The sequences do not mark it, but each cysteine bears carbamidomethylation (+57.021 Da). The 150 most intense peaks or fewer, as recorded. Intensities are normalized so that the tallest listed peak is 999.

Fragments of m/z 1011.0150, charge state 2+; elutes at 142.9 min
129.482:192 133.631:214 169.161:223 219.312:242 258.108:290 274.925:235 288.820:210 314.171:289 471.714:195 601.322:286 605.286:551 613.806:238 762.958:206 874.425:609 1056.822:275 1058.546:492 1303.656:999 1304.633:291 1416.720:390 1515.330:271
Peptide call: LAEQYLSSAALGDANADAIK
Confidence: probable, 90%
PTMs: none | Precursor mass error: +2.1 ppm | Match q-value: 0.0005 | Protein's organism: Physcomitrium patens | Cleavage: one end was not made by the enzyme | Stretches of unproven order: L1-E3, Q4-Y5, S7-A9, A10-L11, G12-K20
Fragment annotation: 1303.656 (y14); 874.425 (y9); 605.286 (b5); 1058.546 (y11); 1416.720 (y15); 258.108 (int(EQ)); 314.171 (b3)

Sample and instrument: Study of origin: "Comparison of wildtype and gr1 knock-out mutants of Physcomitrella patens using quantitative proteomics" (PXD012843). Taxon: Physcomitrium patens. Recorded for this sample: material: protonema; treatment: low light; mixed genotypes: wild type background (plastid roGFP2 sensor line) and gr1 knockout. Peptides were generated by digestion with trypsin. Fragmentation: HCD; instrument: Q Exactive.